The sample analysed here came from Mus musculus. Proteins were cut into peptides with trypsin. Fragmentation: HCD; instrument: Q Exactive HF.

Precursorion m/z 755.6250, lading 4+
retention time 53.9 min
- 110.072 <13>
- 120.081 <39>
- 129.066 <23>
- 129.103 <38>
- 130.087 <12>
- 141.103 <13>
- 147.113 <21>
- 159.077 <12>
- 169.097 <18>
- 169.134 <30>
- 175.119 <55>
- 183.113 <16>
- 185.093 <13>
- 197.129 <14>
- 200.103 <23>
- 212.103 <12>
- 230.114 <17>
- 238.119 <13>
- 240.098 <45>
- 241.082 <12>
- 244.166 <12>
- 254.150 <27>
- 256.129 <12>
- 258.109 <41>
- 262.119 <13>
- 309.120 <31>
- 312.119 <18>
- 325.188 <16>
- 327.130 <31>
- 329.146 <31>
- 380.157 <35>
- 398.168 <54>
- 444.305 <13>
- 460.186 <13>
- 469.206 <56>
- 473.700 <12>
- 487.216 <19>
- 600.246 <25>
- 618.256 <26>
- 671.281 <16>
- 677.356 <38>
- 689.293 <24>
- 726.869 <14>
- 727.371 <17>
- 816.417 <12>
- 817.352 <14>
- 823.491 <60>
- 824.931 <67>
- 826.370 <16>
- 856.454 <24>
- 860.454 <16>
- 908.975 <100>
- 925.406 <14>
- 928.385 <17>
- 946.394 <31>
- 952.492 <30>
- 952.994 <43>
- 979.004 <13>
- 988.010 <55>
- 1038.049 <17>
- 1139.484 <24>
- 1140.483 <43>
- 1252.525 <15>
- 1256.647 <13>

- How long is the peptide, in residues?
  Number of residues: 28.

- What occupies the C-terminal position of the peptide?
  Arginine, written R.

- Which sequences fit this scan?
  EQSAAMAQEVASPAPVQGNQSDIHELRR
ID confidence: secure
Also possible: none

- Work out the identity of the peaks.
  110.072 = Imm-H, 141.103 = int PA-CO, 159.077 = int SA, 169.097 = int PA, 169.134 = int PV-CO, 175.119 = y1, 185.093 = int SP, 197.129 = int PV, 200.103 = int AQ, 230.114 = a2, 238.119 = int ASP-H2O, 240.098 = b2-H2O, 241.082 = b2-NH3, 256.129 = int ASP, 258.109 = b2, 325.188 = int PVQ, 327.130 = b3-H2O, 329.146 = int AQE, 398.168 = b4-H2O, 444.305 = y3, 460.186 = int MAQE, 469.206 = b5-H2O, 487.216 = b5, 600.246 = b6-H2O, 618.256 = b6, 671.281 = b7-H2O, 689.293 = b7, 726.869 = y12++, 727.371 = y12++ iso1, 816.417 = y14-NH3++, 817.352 = b8, 823.491 = y6, 824.931 = y14++, 860.454 = y15++, 908.975 = y16++, 928.385 = b9-H2O, 946.394 = b9, 952.492 = y17++, 952.994 = y17++ iso1, 979.004 = y18-H2O++, 988.010 = y18++

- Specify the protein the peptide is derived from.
  Keratin, type I cytoskeletal 23 (Krt23, Q99PS0), residues 265 to 292.

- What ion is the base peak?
  m/z 908.975: y16++, the last 16 residues (PAPVQGNQSDIHELRR), charge 2+.

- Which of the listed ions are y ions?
  y1, y3, y6, y12, y14, y15, y16, y17 and y18.